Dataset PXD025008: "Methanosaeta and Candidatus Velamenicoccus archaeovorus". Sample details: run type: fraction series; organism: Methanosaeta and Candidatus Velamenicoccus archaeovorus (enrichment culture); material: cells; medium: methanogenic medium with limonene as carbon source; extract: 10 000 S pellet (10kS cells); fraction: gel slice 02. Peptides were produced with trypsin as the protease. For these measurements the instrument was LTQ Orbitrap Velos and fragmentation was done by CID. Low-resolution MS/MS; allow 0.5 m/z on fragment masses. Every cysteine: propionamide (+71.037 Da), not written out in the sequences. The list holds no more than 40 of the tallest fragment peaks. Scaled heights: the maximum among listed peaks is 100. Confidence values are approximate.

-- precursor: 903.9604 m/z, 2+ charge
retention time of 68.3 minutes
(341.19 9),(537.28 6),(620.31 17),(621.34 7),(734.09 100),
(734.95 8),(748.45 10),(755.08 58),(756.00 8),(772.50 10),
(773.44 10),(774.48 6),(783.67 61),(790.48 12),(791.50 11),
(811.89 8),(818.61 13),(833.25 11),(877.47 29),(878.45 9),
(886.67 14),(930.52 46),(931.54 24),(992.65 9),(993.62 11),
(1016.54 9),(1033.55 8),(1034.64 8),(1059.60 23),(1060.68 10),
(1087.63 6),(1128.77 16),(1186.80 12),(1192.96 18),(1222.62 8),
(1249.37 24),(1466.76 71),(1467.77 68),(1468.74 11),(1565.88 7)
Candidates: {"LQVPFYEPGLEEMVR": "fairly confident, 90%"}
Elemental formula: C83H127N19O24S | Calculated monoisotopic mass: 1805.9022 Da | Mass error: +2.2 ppm | Matched intensity: 59% | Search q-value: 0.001
Explained peaks:
(341.19 9) <b3+>,(537.28 6) <unknown>,(620.31 17) <unknown>,(621.34 7) <unknown>,(734.09 100) <y12++>,
(734.95 8) <unknown>,(748.45 10) <b6+>,(755.08 58) <unknown>,(756.00 8) <unknown>,(772.50 10) <unknown>,
(773.44 10) <unknown>,(774.48 6) <unknown>,(783.67 61) <y13++>,(790.48 12) <unknown>,(791.50 11) <unknown>,
(811.89 8) <unknown>,(818.61 13) <unknown>,(833.25 11) <unknown>,(877.47 29) <b7+>,(878.45 9) <b7+ isotope>,
(886.67 14) <unknown>,(930.52 46) <y8+>,(931.54 24) <y8+ isotope>,(992.65 9) <unknown>,(993.62 11) <unknown>,
(1016.54 9) <unknown>,(1033.55 8) <unknown>,(1034.64 8) <unknown>,(1059.60 23) <y9+>,(1060.68 10) <y9+ isotope>,
(1087.63 6) <unknown>,(1128.77 16) <unknown>,(1186.80 12) <unknown>,(1192.96 18) <unknown>,(1222.62 8) <y10+>,
(1249.37 24) <unknown>,(1466.76 71) <y12+>,(1467.77 68) <y12+ isotope>,(1468.74 11) <unknown>,(1565.88 7) <y13+>